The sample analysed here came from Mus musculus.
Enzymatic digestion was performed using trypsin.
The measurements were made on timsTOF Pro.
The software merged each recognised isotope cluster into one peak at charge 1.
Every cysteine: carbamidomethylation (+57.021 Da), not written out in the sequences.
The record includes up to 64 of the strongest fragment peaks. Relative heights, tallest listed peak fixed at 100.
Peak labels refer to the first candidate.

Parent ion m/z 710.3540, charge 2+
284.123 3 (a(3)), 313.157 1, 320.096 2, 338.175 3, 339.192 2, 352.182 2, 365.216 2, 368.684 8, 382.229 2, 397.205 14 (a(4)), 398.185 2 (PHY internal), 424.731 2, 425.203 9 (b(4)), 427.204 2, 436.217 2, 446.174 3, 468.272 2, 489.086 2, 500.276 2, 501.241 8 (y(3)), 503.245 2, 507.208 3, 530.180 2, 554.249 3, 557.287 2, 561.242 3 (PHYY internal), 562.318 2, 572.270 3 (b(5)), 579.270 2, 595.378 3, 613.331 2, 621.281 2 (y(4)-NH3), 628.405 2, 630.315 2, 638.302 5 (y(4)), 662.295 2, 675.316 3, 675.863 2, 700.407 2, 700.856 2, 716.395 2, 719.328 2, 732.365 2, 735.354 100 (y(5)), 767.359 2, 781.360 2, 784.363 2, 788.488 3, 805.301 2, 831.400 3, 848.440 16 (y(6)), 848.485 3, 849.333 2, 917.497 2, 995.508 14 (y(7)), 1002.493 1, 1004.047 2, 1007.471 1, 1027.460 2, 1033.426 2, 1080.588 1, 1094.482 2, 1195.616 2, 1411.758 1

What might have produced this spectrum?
{"[Gln->pyro-Glu]-QEALFIPHYYR": 0.99}

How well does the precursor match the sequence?
Calculated m/z 710.3564 implies an error of -3.4 ppm.

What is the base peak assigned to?
m/z 735.354 = y(5); the last 5 residues (PHYYR), charge 1+.

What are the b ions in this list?
b4 and b5.